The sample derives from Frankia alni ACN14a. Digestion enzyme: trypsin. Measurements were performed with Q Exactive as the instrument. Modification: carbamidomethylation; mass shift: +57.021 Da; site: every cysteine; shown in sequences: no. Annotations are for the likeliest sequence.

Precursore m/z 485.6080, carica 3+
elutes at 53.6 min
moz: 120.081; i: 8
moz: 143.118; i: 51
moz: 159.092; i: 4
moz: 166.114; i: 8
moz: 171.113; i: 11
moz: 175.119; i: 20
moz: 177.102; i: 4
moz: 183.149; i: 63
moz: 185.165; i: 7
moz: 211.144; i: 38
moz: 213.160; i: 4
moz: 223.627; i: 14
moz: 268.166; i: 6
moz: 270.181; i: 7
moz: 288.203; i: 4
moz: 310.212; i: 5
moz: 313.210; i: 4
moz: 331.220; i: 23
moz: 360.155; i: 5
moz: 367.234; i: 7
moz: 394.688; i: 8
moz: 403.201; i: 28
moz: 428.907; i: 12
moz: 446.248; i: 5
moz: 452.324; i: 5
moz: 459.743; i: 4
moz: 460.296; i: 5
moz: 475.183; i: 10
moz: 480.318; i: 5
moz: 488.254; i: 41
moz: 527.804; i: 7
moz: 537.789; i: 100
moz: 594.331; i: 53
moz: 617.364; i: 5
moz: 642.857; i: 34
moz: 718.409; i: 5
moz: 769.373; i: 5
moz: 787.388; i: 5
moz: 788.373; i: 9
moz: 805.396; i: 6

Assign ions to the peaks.
120.081: Imm-F, 143.118: a2, 166.114: y2²⁺, 171.113: b2, 175.119: y1, 183.149: internal LP-CO, 185.165: internal LV-CO, 211.144: internal LP, 213.160: internal LV, 223.627: y3²⁺, 268.166: b3, 270.181: internal LVG, 310.212: internal PLV, 313.210: y2-H2O, 331.220: y2, 360.155: internal PFD, 367.234: internal PLVG, 394.688: y6-NH3²⁺, 403.201: y6²⁺, 428.907: y11³⁺, 446.248: y3, 452.324: a5, 459.743: y7²⁺, 475.183: internal PFDD, 480.318: b5, 488.254: y8²⁺, 537.789: y9²⁺, 594.331: y10²⁺, 642.857: y11²⁺, 787.388: y6-H2O, 788.373: y6-NH3, 805.396: y6

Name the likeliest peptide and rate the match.
GLPLVGLPFDDRR (prob. 0.99)